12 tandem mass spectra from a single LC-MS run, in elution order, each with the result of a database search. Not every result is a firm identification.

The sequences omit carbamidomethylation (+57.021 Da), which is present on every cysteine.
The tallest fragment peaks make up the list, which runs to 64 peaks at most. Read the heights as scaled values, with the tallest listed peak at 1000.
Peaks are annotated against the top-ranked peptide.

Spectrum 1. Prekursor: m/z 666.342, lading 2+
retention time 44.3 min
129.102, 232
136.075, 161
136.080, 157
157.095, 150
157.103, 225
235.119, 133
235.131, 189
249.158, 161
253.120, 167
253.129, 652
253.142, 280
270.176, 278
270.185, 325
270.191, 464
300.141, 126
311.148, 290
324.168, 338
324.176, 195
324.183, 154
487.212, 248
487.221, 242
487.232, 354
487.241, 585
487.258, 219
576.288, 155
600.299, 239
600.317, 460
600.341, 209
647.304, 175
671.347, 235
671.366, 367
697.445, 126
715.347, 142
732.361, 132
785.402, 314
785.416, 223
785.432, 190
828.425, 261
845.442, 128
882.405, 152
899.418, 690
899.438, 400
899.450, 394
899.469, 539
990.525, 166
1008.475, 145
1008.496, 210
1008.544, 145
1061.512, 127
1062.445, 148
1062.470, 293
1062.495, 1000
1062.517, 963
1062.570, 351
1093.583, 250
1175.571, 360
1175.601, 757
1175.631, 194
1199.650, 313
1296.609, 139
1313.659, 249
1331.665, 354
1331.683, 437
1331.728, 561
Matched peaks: a2 = 129.102, imm(Y) = 136.075, b2 = 157.095, y2-H2O = 235.119, y2 = 253.129, b3 = 270.185, y3 = 324.168, y4 = 487.232, y5 = 600.317, y6 = 671.347, b7-NH3 = 715.347, b7 = 732.361, y7 = 785.402, b8-NH3 = 828.425, b8 = 845.442, y8-NH3 = 882.405, y8 = 899.438, b9 = 1008.496, y9 = 1062.495, b10-NH3 = 1062.517, y10 = 1175.571, parent = 1331.665
Candidate peptides:
1) GVLYNNAIYAPH, 99%

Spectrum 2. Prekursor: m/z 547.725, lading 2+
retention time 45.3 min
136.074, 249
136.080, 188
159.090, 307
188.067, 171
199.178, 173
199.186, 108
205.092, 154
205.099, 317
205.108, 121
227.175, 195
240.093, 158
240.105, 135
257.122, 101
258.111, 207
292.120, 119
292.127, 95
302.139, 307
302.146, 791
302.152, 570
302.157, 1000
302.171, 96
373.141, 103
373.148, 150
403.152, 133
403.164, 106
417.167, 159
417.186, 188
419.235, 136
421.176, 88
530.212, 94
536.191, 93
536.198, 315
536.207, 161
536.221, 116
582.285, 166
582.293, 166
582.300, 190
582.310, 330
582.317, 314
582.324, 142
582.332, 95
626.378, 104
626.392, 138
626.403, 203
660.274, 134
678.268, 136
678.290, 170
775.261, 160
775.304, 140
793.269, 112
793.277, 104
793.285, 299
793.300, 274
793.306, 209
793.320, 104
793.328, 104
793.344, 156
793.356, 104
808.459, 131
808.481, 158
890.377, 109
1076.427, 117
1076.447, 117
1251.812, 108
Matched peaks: imm(Y) = 136.074, imm(W) = 159.090, y1 = 205.099, b2 = 258.111, y2 = 302.152, QED internal = 373.141, b3-H2O = 403.164, y3 = 417.186, b3 = 421.176, YQED internal = 536.207, b5-H2O = 660.274, b6-H2O = 775.304, b6 = 793.300
Candidate peptides:
1) EQYQEDPW, 98%

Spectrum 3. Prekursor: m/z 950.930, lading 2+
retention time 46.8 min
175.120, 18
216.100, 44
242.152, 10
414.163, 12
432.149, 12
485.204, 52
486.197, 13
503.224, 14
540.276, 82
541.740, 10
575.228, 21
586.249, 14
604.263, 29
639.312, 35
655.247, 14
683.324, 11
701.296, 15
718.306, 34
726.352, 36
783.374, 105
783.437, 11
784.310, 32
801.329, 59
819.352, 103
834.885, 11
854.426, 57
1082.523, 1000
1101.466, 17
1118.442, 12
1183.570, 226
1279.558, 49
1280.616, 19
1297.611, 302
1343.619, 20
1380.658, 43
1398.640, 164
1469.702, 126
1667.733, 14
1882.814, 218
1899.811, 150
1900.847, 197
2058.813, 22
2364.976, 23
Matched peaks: y1 = 175.120, b2 = 216.100, b4-H2O = 414.163, b5-H2O = 485.204, b6-H2O = 586.249, b6 = 604.263, b7 = 718.306, b8 = 819.352, y16-NH3++ = 834.885, y8 = 854.426, y10 = 1082.523, b11-NH3 = 1101.466, y11 = 1183.570, y12 = 1297.611, y13-H2O = 1380.658, y14 = 1469.702
Candidate peptides:
1) TNSEATNTPMAGSVSFMR, 99%

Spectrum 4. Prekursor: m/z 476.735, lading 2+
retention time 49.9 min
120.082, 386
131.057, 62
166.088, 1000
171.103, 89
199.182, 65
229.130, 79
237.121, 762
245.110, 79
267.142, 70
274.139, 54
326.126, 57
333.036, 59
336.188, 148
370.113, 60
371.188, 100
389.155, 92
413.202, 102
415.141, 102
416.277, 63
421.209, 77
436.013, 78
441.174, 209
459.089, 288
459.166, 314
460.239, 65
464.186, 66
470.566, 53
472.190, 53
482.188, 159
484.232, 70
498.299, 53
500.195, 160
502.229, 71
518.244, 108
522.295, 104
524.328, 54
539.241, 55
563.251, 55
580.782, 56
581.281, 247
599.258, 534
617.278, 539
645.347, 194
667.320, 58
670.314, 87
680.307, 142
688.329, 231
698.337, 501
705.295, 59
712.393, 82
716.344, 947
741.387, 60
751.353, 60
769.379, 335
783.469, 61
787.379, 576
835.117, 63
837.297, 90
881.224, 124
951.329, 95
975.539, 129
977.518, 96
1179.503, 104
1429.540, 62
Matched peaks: imm(F) = 120.082, y1 = 166.088, y2 = 237.121, SSV internal = 274.139, y3 = 336.188, b5-H2O = 500.195, y5 = 522.295, b6-H2O = 599.258, b6 = 617.278, b7-H2O = 698.337, b7 = 716.344, b8-H2O = 769.379, b8 = 787.379
Candidate peptides:
1) EVDSSVVAF, 95%

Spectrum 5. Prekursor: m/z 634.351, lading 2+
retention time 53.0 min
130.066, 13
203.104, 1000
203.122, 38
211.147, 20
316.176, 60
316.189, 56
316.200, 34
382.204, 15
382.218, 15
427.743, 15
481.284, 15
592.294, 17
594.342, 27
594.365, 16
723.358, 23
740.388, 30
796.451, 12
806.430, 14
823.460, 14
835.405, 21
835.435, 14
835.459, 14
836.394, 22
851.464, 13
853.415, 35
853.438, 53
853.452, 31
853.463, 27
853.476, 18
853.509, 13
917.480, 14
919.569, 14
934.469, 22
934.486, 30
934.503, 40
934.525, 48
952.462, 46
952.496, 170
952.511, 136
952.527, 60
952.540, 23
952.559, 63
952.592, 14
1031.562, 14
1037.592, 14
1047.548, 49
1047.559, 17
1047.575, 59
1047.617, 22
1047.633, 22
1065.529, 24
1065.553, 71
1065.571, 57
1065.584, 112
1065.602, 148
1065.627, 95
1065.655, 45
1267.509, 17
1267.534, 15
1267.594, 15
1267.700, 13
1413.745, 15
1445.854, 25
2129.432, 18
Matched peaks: y2 = 203.104, LP internal = 211.147, y3 = 316.189, PNGLVL internal = 594.365, y8 = 796.451, b8-H2O = 835.435, b8 = 853.438, b9-H2O = 934.503, b9 = 952.511, b10-H2O = 1047.575, b10 = 1065.602, parent = 1267.700
Candidate peptides:
1) QTIEPNGLVLPS, 55%

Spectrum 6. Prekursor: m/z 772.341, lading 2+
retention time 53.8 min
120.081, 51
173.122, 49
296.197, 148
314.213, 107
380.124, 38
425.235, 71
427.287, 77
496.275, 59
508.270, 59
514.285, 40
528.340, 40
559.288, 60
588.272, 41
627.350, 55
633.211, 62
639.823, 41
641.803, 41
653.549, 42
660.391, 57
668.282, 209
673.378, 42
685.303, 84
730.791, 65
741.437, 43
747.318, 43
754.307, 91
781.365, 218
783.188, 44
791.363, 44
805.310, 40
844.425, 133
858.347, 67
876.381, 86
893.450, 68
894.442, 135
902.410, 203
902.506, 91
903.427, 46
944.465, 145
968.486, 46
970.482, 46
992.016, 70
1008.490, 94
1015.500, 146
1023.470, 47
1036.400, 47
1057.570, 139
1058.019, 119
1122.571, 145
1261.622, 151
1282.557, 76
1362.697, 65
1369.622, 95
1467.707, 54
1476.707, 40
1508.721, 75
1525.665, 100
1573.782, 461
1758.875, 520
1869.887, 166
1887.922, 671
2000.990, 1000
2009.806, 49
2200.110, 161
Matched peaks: imm(F) = 120.081, y5 = 668.282, y11++ = 685.303, y6 = 781.365, b8 = 876.381, y7 = 894.442, y8 = 1008.490, b9 = 1036.400, y10 = 1282.557, y11 = 1369.622
Candidate peptides:
1) SSSCNNLLCAFDR, 85%

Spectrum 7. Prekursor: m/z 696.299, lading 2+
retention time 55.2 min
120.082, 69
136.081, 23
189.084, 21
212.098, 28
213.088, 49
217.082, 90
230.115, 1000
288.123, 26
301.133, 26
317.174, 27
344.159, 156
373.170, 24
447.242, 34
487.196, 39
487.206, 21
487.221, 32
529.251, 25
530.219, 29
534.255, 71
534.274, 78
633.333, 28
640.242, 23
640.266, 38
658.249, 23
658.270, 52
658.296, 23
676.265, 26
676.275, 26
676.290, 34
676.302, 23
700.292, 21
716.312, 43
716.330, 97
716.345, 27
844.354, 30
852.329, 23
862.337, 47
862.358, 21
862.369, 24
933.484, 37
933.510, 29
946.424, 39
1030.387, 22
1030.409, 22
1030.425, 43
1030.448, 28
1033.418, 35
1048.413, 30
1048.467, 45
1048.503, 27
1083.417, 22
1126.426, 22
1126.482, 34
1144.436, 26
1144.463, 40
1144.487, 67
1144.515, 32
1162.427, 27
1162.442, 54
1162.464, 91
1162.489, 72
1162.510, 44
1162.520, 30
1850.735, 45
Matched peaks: a2 = 189.084, y2-NH3 = 213.088, b2 = 217.082, y2 = 230.115, b3 = 288.123, WN internal = 301.133, y3 = 344.159, WW internal = 373.170, b7-H2O = 658.270, b7 = 676.275, y5 = 716.312, b8-H2O = 844.354, b8 = 862.358, y7 = 946.424, b9-H2O = 1030.425, b10-H2O = 1144.463, b10 = 1162.489
Candidate peptides:
1) SEAGTTEWWNPN, 99%

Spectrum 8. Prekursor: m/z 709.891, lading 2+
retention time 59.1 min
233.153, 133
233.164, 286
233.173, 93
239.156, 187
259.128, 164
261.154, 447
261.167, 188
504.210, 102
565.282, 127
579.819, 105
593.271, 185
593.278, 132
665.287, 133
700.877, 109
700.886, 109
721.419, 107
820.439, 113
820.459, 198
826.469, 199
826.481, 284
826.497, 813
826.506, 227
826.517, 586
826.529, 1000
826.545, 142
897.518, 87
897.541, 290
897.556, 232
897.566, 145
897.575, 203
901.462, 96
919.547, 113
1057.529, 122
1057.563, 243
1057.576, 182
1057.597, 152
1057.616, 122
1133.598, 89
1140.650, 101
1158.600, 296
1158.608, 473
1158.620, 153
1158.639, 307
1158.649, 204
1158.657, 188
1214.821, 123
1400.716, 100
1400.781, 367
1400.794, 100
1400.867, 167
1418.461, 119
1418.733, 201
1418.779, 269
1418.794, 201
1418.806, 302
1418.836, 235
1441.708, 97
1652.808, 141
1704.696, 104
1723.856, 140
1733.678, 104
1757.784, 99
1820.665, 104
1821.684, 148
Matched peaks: a2 = 233.164, a5 = 565.282, y10++ = 579.819, b5 = 593.278, parent-H2O++ = 700.886, y7 = 826.517, y8 = 897.556, y9 = 1057.576, y10 = 1158.639, parent = 1418.794
Candidate peptides:
1) LFTCAPSLLLQR, 75%

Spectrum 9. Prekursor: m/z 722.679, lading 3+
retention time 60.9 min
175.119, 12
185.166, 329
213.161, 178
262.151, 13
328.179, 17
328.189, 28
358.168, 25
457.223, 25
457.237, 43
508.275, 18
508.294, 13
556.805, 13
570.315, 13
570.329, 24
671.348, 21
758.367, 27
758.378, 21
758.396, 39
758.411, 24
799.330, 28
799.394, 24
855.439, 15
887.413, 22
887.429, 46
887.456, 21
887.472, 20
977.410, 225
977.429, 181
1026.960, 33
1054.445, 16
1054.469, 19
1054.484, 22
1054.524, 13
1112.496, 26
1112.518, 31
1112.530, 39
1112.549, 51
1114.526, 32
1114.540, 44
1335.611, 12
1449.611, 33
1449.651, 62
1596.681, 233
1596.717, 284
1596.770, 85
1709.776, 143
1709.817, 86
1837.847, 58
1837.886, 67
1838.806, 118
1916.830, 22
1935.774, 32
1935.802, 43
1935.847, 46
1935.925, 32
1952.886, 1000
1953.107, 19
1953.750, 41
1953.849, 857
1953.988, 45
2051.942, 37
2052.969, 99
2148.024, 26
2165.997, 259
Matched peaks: no ion series assigned
Candidate peptides: unassigned

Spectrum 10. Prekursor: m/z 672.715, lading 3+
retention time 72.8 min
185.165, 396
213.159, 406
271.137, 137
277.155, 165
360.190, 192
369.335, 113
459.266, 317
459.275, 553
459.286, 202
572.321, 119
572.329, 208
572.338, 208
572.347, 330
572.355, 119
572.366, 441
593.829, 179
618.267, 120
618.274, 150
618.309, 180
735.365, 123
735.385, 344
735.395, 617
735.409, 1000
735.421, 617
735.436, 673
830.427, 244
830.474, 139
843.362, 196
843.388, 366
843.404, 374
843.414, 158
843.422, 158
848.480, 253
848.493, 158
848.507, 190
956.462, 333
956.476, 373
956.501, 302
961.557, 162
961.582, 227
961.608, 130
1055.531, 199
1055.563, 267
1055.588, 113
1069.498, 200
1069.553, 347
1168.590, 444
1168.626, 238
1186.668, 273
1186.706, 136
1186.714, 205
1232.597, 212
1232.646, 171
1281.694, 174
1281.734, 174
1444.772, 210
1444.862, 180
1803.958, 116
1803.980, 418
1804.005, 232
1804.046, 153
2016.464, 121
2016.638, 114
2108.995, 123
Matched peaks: a2 = 185.165, b2 = 213.159, y4 = 459.266, y5 = 572.355, y6 = 735.409, b8 = 830.427, y7 = 848.493, y8 = 961.582, b10 = 1055.563, b11 = 1168.626, y10 = 1186.706, b12 = 1281.734, b13 = 1444.772, y16 = 1803.980
Candidate peptides:
1) VLPSFTNAPQLLYIVQGR, 90%

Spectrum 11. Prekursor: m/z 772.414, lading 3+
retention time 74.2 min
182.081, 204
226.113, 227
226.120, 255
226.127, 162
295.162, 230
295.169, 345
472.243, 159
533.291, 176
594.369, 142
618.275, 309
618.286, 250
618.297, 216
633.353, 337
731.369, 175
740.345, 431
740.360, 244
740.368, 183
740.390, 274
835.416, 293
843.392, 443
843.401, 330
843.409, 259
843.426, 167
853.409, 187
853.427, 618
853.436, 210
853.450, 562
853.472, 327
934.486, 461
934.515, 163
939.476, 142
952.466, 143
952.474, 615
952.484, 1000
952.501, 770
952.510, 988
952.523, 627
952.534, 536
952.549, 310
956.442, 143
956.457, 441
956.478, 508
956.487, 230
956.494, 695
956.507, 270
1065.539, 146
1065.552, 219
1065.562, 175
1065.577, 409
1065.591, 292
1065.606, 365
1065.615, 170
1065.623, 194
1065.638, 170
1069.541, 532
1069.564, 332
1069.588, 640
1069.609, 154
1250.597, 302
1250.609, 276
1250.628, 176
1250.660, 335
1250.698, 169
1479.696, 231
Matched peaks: y1 = 182.081, y2 = 295.162, b4 = 472.243, y5 = 633.353, b7 = 740.360, b8-H2O = 835.416, b8 = 853.436, b9-H2O = 934.486, b9 = 952.510, b10 = 1065.591, y11 = 1250.628
Candidate peptides:
1) QTIEPNGLVLPSFTNAPQLLY, 90%

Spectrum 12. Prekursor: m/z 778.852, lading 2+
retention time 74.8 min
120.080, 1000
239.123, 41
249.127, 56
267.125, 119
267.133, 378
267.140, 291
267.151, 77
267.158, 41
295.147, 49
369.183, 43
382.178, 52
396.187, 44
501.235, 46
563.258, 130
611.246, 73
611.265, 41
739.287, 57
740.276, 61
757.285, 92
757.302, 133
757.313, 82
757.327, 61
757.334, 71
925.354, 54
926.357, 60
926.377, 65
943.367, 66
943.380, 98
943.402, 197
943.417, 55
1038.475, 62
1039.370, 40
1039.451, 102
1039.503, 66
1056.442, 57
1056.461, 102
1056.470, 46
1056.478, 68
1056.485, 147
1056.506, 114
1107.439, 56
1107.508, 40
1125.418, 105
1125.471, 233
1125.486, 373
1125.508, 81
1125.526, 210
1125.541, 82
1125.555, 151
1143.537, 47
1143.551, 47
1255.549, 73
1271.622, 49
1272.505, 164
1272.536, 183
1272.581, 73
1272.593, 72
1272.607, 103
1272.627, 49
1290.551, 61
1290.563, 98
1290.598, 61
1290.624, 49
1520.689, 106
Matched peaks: imm(F) = 120.080, y2-H2O = 249.127, y2 = 267.133, SFF internal = 382.178, y3-H2O = 396.187, y4 = 501.235, b7-NH3 = 611.246, b8-H2O = 739.287, b8-NH3 = 740.276, b8 = 757.313, b9-NH3 = 926.357, b9 = 943.380, b10-H2O = 1038.475, b10-NH3 = 1039.451, y9-H2O = 1039.503, b10 = 1056.478, b11-H2O = 1125.486, b12-H2O = 1272.581, b12 = 1290.563
Candidate peptides:
1) QAGNEGAEWISFFT, 70%

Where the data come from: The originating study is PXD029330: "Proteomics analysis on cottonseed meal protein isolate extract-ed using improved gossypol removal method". The sample was taken from Gossypium hirsutum. The study developed an alkaline extraction with an acidified ethanol gossypol-removal step to make a cottonseed meal protein isolate fit for human food. Label-free shotgun proteomics compared the isolate before and after gossypol removal, with three biological replicates each. Digestibility fractions from an in vitro pepsin and trypsin/chymotrypsin assay were also profiled. Experimental condition: material: cottonseed meal protein isolate; treatment: gossypol removal (phosphoric acid in ethanol). The digesting enzyme was trypsin. The instrument in this experiment was TripleTOF 6600.